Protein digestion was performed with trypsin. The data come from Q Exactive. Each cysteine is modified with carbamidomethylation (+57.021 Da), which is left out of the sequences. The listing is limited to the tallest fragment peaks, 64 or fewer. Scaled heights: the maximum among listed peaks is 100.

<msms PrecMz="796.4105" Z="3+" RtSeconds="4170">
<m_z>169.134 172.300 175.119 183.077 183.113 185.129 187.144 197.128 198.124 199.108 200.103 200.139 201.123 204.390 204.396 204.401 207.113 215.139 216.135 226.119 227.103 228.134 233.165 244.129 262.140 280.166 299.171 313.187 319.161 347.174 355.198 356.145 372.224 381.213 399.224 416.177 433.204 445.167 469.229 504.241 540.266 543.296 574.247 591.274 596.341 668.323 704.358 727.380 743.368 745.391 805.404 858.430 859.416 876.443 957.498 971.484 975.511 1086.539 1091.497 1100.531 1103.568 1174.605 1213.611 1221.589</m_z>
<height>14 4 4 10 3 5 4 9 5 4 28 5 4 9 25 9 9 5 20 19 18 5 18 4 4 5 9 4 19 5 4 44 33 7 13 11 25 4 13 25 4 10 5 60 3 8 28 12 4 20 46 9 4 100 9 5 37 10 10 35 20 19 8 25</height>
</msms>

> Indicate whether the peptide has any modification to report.
No modifications to list.

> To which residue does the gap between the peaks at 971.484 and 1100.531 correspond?
It works out to 129.047, which fits glutamate (E) (residue mass 129.043).

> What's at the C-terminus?
Lysine, i.e. K.

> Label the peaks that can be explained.
y2 (262.140), y3 (319.161), y4 (433.204), y5 (504.241), y6 (591.274), y7 (704.358), y8 (805.404), y9 (876.443), y10 (975.511), y11 (1103.568), y12 (1174.605), b3 (347.174), b5 (543.296), b7 (745.391), b9 (971.484), b10 (1100.531), b11 (1213.611), y2-H2O (244.129), y4-NH3 (416.177), y6-NH3 (574.247), y9-H2O (858.430), y9-NH3 (859.416), y10-H2O (957.498), y11-NH3 (1086.539), b7-H2O (727.380), int(PV-CO) (169.134), int(VT-H2O) (183.113), int(IA) (185.129), int(TI-CO) (187.144), int(PV) (197.128), int(SK-H2O) (198.124), int(TP) (199.108), int(AQ) (200.103), int(QV-CO) (200.139), int(VT) (201.123), int(TI) (215.139), int(SK) (216.135), int(PE) (227.103), int(QV) (228.134), int(AQV) (299.171), int(SKP) (313.187), int(PEE) (356.145), int(PVTT) (399.224), int(PEEI) (469.229), int(PEEIA) (540.266), int(PEEIAQ) (668.323)

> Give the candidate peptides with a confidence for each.
MSKPVTTPEEIAQVATISANGDK
ID confidence: 0.99

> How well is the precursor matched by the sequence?
Computed m/z 796.4089, giving +2.0 ppm error.

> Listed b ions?
b3, b5, b7, b9, b10 and b11.

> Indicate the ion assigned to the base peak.
Peak m/z 876.443 -> y9: the last 9 residues (ATISANGDK), charge 1+.